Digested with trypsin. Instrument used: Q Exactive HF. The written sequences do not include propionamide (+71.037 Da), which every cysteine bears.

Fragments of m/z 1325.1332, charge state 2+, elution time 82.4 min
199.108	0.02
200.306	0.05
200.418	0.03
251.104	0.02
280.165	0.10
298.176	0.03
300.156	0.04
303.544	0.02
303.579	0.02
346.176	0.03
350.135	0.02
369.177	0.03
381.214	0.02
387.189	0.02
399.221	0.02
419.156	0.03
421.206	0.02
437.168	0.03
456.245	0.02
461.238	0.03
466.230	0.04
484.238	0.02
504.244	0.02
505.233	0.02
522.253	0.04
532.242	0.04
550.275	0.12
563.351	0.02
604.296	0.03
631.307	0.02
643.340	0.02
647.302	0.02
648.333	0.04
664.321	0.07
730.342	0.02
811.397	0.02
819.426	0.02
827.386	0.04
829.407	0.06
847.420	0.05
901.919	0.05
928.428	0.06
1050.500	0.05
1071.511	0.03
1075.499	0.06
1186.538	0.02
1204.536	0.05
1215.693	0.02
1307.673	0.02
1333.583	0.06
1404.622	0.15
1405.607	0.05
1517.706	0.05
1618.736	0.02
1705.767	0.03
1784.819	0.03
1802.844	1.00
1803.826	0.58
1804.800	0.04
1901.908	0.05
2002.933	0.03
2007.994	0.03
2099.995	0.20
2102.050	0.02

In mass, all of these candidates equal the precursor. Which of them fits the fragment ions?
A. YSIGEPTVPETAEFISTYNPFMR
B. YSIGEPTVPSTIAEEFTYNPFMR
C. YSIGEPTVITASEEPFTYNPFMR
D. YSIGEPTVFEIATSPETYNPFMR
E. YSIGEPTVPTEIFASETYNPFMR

B, i.e. YSIGEPTVPSTIAEEFTYNPFMR.

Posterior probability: 99%
Ions assigned: 199.108 internal PT | 251.104 b2 | 280.165 internal PTV-18 | 298.176 internal PTV | 300.156 internal IGE | 346.176 b3-18 | 387.189 internal SIGE | 399.221 internal PSTI | 421.206 b4 | 532.242 b5-18 | 550.275 y4 | 647.302 b6 | 664.321 y5 | 730.342 b7-18 | 819.426 a8 | 827.386 y6 | 829.407 b8-18 | 847.420 b8 | 901.919 y15^2+ | 928.428 y7 | 1050.500 y18^2+ | 1075.499 y8 | 1186.538 y9-18 | 1204.536 y9 | 1333.583 y10 | 1404.622 y11 | 1517.706 y12 | 1618.736 y13 | 1705.767 y14 | 1784.819 y15-18 | 1802.844 y15 | 1901.908 y16 | 2002.933 y17 | 2099.995 b19